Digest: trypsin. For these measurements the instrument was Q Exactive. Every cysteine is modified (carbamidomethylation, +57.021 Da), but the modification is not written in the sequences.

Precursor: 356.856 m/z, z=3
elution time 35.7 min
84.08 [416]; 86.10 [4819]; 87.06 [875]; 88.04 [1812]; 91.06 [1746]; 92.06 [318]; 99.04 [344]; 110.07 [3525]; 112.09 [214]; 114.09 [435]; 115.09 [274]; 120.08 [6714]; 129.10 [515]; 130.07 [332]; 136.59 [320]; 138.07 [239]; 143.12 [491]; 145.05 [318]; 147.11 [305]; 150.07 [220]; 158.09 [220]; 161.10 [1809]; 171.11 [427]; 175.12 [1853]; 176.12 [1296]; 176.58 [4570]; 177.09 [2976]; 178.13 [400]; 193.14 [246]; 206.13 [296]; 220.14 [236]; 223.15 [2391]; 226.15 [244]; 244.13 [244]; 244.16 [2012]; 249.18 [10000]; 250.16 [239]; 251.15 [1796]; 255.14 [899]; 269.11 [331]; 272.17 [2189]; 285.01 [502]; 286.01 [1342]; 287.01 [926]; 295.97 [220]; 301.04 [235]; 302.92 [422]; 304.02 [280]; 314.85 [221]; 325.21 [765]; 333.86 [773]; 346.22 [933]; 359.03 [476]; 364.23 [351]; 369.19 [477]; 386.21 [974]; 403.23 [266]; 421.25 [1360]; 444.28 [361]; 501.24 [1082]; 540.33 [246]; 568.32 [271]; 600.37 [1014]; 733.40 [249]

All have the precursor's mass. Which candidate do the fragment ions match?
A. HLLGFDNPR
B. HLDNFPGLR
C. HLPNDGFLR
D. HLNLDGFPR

Best fit: A

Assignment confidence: 99%
Peak assignments:
175.12 y1
272.17 y2
136.59 y2++
386.21 y3
501.24 y4
251.15 b2
364.23 b3
421.25 b4
568.32 b5
158.09 y1-NH3
255.14 y2-NH3
369.19 y3-NH3
346.22 b3-H2O
223.15 a2
143.12 int LG-CO
171.11 int LG
86.10 Imm-L/I
87.06 Imm-N
88.04 Imm-D
110.07 Imm-H
112.09 Imm-R-NH3
120.08 Imm-F